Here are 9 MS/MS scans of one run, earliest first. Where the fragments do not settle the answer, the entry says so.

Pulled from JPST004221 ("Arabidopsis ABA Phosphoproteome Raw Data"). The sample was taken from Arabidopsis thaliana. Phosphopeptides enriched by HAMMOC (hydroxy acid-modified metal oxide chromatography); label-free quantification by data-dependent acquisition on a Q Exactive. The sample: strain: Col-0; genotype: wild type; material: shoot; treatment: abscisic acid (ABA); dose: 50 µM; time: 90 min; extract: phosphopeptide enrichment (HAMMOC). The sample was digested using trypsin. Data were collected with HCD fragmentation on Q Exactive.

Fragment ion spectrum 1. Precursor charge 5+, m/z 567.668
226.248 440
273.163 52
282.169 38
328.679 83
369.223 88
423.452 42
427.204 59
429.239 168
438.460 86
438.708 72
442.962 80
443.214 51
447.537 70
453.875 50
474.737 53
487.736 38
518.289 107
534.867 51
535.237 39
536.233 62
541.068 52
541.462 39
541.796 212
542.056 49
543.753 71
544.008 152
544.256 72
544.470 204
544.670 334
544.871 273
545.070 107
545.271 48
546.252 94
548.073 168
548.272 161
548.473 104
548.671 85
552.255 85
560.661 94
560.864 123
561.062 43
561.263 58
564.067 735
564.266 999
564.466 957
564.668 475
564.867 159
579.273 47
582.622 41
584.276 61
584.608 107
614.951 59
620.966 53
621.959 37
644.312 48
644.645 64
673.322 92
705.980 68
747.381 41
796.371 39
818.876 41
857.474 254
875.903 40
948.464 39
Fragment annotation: 857.474 y7, 429.239 y7^2, 541.796 y9^2 +PQ, 796.371 y13^2, 614.951 y16^3 +GGH, 705.980 y19^3 +SAN[+0.9840], 747.381 y13-H3PO4^2, 487.736 b9-H2O^2, 548.073 precursor-H3PO4^5, 564.067 precursor-H2O^5, 564.266 precursor-NH3^5, 548.272 precursor-H3PO4^5+i, 548.473 precursor-H3PO4^5+2i, 548.671 precursor-H3PO4^5+3i, 564.466 precursor-NH3^5+i, 564.668 precursor-NH3^5+2i, 564.867 precursor-NH3^5+3i
Candidate: EHKPVQSAN[+0.9840]GGHDVQS[+79.9663]PQPNKELEK
Posterior probability: 0.25
Alternative assignments: other 0.75

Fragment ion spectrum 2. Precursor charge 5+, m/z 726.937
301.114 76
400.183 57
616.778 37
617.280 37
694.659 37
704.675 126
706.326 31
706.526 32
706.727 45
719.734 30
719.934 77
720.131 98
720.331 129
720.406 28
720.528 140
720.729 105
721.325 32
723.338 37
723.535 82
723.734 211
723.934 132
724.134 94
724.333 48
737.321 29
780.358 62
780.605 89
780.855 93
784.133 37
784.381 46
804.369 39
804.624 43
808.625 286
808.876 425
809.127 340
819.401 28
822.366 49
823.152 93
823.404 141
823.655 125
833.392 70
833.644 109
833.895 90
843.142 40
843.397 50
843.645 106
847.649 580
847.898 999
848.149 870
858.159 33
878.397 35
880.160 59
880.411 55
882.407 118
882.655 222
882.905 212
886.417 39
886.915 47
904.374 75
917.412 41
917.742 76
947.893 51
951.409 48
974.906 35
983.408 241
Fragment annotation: 616.778 y11^2, 724.333 y13^2 +SQ, 886.417 y16^2 +PIN, 704.675 y19^3 +PSR, 917.412 y26^3, 301.114 b3 +NEG, 400.183 b4 +V, 723.338 precursor-H2O^5, 723.535 precursor-NH3^5, 617.280 y11^2+i, 723.734 precursor-NH3^5+i, 723.934 precursor-NH3^5+2i, 724.134 precursor-NH3^5+3i, 886.915 y16^2+i, 917.742 y26^3+i
Candidate: NEGVIRPN[+0.9840]GGT[+79.9663]AGNTPSRPINSQHDQSTNQTSSK
Posterior probability: 0.20
Alternative assignments: NEGVIRPNGGTAGNT[+79.9663]PSRPINSQHDQSTNQTSSK at M+1 0.10; NEGVIRPNGGT[+79.9663]AGN[+0.9840]TPSRPINSQHDQSTNQTSSK 0.05; other 0.65

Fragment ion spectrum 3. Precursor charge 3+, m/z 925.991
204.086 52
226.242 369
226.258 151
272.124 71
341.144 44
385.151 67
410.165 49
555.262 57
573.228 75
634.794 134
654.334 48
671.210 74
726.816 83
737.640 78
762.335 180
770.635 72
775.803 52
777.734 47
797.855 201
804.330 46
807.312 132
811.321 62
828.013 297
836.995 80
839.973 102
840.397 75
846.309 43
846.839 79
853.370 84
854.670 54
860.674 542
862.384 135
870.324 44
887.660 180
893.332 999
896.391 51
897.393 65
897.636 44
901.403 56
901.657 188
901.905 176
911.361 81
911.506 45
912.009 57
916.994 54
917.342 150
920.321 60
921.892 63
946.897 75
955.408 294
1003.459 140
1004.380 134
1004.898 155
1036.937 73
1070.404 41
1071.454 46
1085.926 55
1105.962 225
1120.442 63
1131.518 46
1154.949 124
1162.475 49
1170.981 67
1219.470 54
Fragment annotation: 555.262 y4, 654.334 y5 +V, 840.397 y7 +GE, 1003.459 y8 +Y, 1131.518 y9 +Q, 634.794 y10^2 +H, 775.803 y12^2 +S[+79.9663]D, 811.321 y13^2 +A, 846.839 y14^2 +A, 911.361 y15^2 +E, 1085.926 y18^2 +YGE, 272.124 b3 +AAE, 726.816 y12-H3PO4^2, 762.335 y13-H3PO4^2, 797.855 y14-H3PO4^2, 955.408 y17-H3PO4^2, 1036.937 y18-H3PO4^2, 1120.442 y19-H3PO4^2, 341.144 b4-H3PO4, 671.210 b6-H3PO4, 893.332 precursor-H3PO4^3, 920.321 precursor-NH3^3
Candidate: AAES[+79.9663]S[+79.9663]YGEEAAS[+79.9663]DHQYGEVNHER
Posterior probability: 0.98
Intensity explained: 39%

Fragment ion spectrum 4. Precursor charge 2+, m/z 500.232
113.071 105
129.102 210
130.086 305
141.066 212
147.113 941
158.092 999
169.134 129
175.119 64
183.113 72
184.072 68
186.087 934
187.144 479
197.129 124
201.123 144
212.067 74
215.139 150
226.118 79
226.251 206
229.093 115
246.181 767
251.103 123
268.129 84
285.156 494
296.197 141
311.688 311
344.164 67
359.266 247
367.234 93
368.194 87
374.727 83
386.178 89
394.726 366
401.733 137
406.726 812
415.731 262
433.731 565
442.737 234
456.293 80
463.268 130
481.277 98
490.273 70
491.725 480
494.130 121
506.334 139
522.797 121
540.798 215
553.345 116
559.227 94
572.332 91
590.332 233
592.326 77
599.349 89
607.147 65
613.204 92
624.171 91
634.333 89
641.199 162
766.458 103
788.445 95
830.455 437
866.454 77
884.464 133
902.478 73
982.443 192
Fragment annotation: 147.113 y1 +K, 246.181 y2 +V, 359.266 y3 +L, 506.334 y4 +F, 229.093 b2 +NN, 494.130 b4 +NC[+47.9847], 641.199 b5 +F, 129.102 y1-H2O, 130.086 y1-NH3, 212.067 b2-NH3, 624.171 b5-NH3, 613.204 a5
Candidate: NNNC[+47.9847]FLVK
Posterior probability: 0.85
Alternative assignments: other 0.15
Intensity explained: 23%

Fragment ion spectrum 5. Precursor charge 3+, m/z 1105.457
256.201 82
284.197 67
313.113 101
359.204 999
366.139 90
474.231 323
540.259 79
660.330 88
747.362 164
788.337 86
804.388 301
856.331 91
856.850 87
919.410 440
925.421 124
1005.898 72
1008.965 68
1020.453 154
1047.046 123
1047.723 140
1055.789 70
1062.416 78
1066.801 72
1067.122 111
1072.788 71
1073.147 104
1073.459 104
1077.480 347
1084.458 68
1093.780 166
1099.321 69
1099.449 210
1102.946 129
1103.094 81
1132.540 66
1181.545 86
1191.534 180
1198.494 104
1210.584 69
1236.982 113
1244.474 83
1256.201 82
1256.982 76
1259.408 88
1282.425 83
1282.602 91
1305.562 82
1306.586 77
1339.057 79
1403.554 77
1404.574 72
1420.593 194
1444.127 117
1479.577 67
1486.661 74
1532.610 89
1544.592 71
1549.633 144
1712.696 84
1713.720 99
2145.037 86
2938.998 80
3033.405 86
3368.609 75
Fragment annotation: 359.204 y3 +PSR, 474.231 y4 +D, 660.330 y6 +SV, 747.362 y7 +S, 804.388 y8 +G, 919.410 y9 +N[+0.9840], 1020.453 y10 +T, 1077.480 y11 +G, 1305.562 y13 +NN, 1420.593 y14 +D, 1549.633 y15 +E, 1712.696 y16 +Y, 856.850 y16^2, 1062.416 b19^2, 1403.554 y14-NH3, 1532.610 y15-NH3, 1072.788 precursor-H3PO4^3, 1099.449 precursor-H2O^3
Candidate: S[+79.9663]SSSPLSFHSTGM[+15.9949]SLYEDNNGTN[+0.9840]GSSVDPSR
Posterior probability: 0.90
Intensity explained: 48%

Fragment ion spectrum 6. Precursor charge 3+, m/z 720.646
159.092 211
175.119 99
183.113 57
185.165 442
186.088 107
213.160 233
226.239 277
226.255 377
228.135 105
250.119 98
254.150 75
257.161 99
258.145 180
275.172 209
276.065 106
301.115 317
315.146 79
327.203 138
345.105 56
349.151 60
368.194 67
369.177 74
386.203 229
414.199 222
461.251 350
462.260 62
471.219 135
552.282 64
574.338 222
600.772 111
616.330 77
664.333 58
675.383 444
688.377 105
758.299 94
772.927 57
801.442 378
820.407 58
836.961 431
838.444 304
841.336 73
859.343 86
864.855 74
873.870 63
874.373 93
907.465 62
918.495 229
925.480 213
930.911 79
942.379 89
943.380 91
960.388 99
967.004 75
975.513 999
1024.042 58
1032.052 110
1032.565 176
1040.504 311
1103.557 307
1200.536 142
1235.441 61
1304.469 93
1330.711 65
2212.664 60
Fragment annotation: 275.172 y2 +QK, 461.251 y3 +W, 574.338 y4 +L, 675.383 y5 +T, 838.444 y6 +Y, 925.480 y7 +S, 1040.504 y8 +D, 1200.536 y9 +C[+57.0215], 600.772 y9^2, 873.870 y15^2, 186.088 b3 +GGA, 301.115 b4 +D, 414.199 b5 +L, 471.219 b6 +G, 758.299 b9 +N[+0.9840]GD, 859.343 b10 +T, 960.388 b11 +T, 1235.441 b13 +C[+57.0215]D, 257.161 y2-H2O, 258.145 y2-NH3, 907.465 y7-H2O, 864.855 y15-H2O^2, 841.336 b10-H2O, 942.379 b11-H2O, 1304.469 b14-H2O, 386.203 a5, 276.065 internal C[+57.0215]D, 315.146 internal WQ, 345.105 internal GN[+0.9840]GD, 159.092 immonium W, 874.373 y15^2+i, 943.380 b11-H2O+i
Candidate: GGADLGN[+0.9840]GDTTC[+57.0215]DSYTLWQK
Posterior probability: 0.95
Intensity explained: 48%

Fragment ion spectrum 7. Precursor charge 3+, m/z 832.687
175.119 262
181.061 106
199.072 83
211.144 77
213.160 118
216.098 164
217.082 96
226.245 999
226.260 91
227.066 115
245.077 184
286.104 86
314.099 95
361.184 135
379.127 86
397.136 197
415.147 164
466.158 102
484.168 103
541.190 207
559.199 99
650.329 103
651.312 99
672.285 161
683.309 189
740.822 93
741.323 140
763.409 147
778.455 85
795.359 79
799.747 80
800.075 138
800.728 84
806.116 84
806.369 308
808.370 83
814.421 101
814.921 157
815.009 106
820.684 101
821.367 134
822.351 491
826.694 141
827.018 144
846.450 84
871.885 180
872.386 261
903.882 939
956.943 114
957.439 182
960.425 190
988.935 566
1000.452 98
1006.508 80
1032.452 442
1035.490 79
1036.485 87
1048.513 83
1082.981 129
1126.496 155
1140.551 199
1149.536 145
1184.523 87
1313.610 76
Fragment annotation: 175.119 y1 +R, 361.184 y3 +GE, 650.329 y5 +W[+3.9949]V, 763.409 y6 +L, 683.309 y11^2, 740.822 y12^2 +D, 822.351 y13^2 +Y, 903.882 y14^2 +Y, 960.425 y15^2 +L, 988.935 y16^2 +G, 1032.452 y17^2 +S, 1082.981 y18^2 +T, 1126.496 y19^2 +S, 245.077 b2 +ED, 846.450 y7-CH4SO, 871.885 y14-CH4SO^2, 956.943 y16-CH4SO^2, 1000.452 y17-CH4SO^2, 227.066 b2-H2O, 314.099 b3-H2O, 415.147 b4-H2O, 559.199 b6-H2O, 672.285 b7-H2O, 217.082 a2, 827.018 precursor-NH3^3, 741.323 y12^2+i, 872.386 y14-CH4SO^2+i, 957.439 y16-CH4SO^2+i
Candidate: EDSTSGLYYDC[+57.0215]SAHM[+15.9949]LW[+3.9949]VGER
Posterior probability: 0.85
Alternative assignments: other 0.15
Intensity explained: 54%

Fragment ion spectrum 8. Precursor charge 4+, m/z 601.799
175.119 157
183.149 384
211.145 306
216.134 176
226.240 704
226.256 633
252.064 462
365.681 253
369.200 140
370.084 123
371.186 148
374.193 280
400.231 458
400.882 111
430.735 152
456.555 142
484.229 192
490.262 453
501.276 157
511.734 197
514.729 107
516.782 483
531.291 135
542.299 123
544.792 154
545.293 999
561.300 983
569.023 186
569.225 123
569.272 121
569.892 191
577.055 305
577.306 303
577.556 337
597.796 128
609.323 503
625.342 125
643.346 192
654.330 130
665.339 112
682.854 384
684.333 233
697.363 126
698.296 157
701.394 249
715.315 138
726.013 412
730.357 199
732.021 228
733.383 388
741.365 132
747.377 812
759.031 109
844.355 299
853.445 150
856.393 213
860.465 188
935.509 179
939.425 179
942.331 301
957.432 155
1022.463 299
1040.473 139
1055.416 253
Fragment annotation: 175.119 y1 +R, 369.200 y3 +HG, 484.229 y4 +D, 654.330 y6 +GL, 741.365 y7 +S, 371.186 y7^2, 856.393 y8 +D, 684.333 y13^2, 456.555 y13^3, 853.445 y16^2 +PIK, 216.134 b2 +SK, 698.296 b6, 577.055 precursor-H3PO4^4, 577.306 precursor-H3PO4^4+i, 577.556 precursor-H3PO4^4+2i
Candidate: SKS[+79.9663]MAIPIKPDSVIDSGLDHGR at M+1
Posterior probability: 0.75
Alternative assignments: S[+79.9663]KSMAIPIKPDSVIDSGLDHGR at M+1 0.15
The site of the modification is ambiguous.

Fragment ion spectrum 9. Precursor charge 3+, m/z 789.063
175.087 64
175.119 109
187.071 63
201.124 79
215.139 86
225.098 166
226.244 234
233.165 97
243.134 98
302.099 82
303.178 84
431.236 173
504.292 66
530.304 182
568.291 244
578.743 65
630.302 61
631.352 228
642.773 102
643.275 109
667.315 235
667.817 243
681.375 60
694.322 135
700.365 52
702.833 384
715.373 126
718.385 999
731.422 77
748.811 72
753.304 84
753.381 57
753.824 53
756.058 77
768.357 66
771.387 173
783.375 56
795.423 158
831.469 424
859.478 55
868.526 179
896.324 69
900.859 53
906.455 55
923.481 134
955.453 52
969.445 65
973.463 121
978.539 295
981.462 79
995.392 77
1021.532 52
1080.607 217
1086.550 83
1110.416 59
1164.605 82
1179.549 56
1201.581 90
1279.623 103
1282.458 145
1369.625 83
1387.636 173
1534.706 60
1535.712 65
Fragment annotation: 175.119 y1 +R, 303.178 y2 +Q, 431.236 y3 +Q, 530.304 y4 +V, 631.352 y5 +T, 718.385 y6 +S, 831.469 y7 +I, 978.539 y8 +F, 1164.605 y10 +GE, 1279.623 y11 +D, 243.134 b2 +EL, 771.387 b7, 973.463 b8 +W[+15.9949], 1086.550 b9 +L, 1201.581 b10 +D, 1387.636 b12 +GE, 694.322 b12^2, 1534.706 b13 +F, 753.381 b7-H2O, 955.453 b8-H2O, 1369.625 b12-H2O, 215.139 a2, 187.071 internal DA, 201.124 internal IS, 302.099 internal DDA, 1535.712 b13+i
Candidate: ELVKDDAW[+15.9949]LDGEFISTVQQR
Posterior probability: 0.90
Intensity explained: 50%